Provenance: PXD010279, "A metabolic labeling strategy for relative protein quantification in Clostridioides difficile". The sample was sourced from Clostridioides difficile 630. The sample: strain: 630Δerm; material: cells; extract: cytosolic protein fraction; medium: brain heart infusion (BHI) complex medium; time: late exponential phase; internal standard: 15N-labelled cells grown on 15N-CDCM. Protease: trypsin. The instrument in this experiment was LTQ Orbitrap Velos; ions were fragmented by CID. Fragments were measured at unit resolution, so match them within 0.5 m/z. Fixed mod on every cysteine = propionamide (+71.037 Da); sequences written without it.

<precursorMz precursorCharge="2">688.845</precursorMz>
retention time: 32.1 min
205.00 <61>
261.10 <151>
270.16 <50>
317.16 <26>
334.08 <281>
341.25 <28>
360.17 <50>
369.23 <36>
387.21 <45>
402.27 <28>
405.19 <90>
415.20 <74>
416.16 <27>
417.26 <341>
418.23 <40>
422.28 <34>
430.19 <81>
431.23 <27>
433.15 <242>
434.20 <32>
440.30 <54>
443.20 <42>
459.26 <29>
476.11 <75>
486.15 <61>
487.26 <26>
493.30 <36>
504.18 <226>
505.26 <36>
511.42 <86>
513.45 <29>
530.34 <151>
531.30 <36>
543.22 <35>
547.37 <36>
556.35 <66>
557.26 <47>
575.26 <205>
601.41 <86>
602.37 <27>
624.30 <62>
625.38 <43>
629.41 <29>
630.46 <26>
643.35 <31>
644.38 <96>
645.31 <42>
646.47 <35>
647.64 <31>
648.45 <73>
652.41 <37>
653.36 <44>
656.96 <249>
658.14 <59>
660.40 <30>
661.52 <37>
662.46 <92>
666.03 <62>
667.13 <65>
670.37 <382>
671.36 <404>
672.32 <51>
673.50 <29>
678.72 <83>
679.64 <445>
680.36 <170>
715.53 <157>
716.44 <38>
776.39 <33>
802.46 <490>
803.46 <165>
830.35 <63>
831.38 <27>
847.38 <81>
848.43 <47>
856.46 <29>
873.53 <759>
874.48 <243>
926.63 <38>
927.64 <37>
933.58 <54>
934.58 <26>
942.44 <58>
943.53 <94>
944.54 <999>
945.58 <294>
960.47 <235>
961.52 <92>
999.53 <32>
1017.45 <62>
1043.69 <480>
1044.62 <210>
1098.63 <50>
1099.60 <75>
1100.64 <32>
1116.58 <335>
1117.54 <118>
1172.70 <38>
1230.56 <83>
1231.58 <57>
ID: M(ox)GEVAASNALGVNK [0.99]
PTMs: oxidation on M1
Chemical formula: C56H97N17O21S
Calculated monoisotopic mass: 1375.6766 Da
Backbone bonds with an ion: 12 of 13
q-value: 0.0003
Taxon: Clostridioides difficile
Neutral mass: 1375.675 Da
Explained peaks:
ion	m/z
y2+	261.10
y3+	360.17
y4+	417.26
y5+	530.34
y6+	601.41
y7+	715.53
y8+	802.46
y9+	873.53
y10+	944.54
y11+	1043.69
y12+	1172.70
b2+	205.00
b3+	334.08
b4+	433.15
b5+	504.18
b6+	575.26
b8+	776.39
b9+	847.38
b10+	960.47
b11+	1017.45
b12+	1116.58
b13+	1230.56
y9-NH3+	856.46
b4-H2O+	415.20
b5-H2O+	486.15
b7-H2O+	644.38
b9-NH3+	830.35
b10-H2O+	942.44
b10-NH3+	943.53
b11-H2O+	999.53
b12-H2O+	1098.63
b12-NH3+	1099.60
a4+	405.19
a6+	547.37
prec-H2O++	679.64
b4-H2O+ isotope	416.16
y4+ isotope	418.23
b4+ isotope	434.20
b5-H2O+ isotope	487.26
b5+ isotope	505.26
y5+ isotope	531.30
y6+ isotope	602.37
b7-H2O+ isotope	645.31
y7+ isotope	716.44
y8+ isotope	803.46
b9-NH3+ isotope	831.38
b9+ isotope	848.43
y9+ isotope	874.48
y10+ isotope	945.58
b10+ isotope	961.52
y11+ isotope	1044.62
b12-NH3+ isotope	1100.64
b12+ isotope	1117.54
b13+ isotope	1231.58